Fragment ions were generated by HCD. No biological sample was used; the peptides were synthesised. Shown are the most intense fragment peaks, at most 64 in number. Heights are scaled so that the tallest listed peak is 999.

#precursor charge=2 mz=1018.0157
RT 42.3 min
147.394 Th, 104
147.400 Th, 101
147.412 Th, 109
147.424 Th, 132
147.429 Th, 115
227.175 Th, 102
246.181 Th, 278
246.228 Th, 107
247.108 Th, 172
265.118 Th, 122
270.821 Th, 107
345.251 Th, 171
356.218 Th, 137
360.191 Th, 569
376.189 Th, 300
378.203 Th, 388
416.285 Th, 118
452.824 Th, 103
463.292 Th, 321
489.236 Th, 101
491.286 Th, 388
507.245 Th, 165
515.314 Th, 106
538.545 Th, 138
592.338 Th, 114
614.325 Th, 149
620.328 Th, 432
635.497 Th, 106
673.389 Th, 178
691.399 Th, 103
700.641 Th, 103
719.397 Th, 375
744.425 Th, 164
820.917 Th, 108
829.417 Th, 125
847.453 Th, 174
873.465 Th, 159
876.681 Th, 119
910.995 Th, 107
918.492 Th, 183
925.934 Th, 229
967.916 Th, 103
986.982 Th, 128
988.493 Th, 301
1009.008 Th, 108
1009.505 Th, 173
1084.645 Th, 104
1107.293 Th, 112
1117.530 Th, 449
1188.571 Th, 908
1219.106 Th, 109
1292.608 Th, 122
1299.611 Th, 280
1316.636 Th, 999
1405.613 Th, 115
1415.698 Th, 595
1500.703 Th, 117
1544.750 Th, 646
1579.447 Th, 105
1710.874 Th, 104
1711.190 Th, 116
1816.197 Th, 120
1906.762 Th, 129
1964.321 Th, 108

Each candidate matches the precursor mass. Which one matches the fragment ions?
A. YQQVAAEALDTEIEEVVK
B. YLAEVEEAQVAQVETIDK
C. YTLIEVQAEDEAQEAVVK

C, namely YTLIEVQAEDEAQEAVVK. Matched b and y ions stand at 2 for A, 0 for B and 20 for C.

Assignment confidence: 99%
Marked peaks: 246.181 y2+, 345.251 y3+, 416.285 y4+, 673.389 y6+, 744.425 y7+, 873.465 y8+, 988.493 y9+, 1117.530 y10+, 1188.571 y11+, 1316.636 y12+, 1415.698 y13+, 1544.750 y14+, 829.417 y15++, 265.118 b2+, 378.203 b3+, 491.286 b4+, 620.328 b5+, 719.397 b6+, 847.453 b7+, 918.492 b8+, 1299.611 y12-NH3+, 247.108 b2-H2O+, 360.191 b3-H2O+, 463.292 a4+, 691.399 a6+, 1009.008 precursor-H2O++, 1009.505 precursor-NH3++, 227.175 int LI, 356.218 int LIE